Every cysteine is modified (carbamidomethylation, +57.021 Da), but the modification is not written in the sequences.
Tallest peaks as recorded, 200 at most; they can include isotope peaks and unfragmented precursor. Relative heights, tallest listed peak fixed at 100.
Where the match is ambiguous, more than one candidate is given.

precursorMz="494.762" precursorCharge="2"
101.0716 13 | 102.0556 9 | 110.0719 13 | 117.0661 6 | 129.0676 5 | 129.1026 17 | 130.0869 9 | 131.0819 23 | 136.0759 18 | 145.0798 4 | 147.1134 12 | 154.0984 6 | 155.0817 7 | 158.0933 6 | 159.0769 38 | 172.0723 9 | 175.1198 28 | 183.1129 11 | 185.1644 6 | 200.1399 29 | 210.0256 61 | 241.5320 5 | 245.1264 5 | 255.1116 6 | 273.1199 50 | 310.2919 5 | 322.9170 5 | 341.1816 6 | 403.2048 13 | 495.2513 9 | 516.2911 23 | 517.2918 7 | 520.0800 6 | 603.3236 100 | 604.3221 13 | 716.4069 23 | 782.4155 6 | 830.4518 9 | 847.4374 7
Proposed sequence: TGNISINNR, 99%
Mods: none
Elemental formula: C39H69N15O15
Monoisotopic mass: 987.5098 Da
Precursor neutral mass: 987.509 Da
Peptide ends: one end was not made by the enzyme
Residues the ladder does not order: T1-G2
Peak annotations: 131.0819 (a2+) | 158.0933 (y1-NH3+) | 159.0769 (b2+) | 172.0723 (GN internal) | 175.1198 (y1+) | 245.1264 (a3+) | 255.1116 (b3-H2O+) | 273.1199 (b3+) | 403.2048 (y3+) | 516.2911 (y4+) | 517.2918 (y4+ 13C) | 603.3236 (y5+) | 604.3221 (y5+ 13C) | 716.4069 (y6+) | 830.4518 (y7+)

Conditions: Peptides were produced with trypsin as the protease. Mass spectrometer: Q Exactive HF. Fragmentation method: HCD.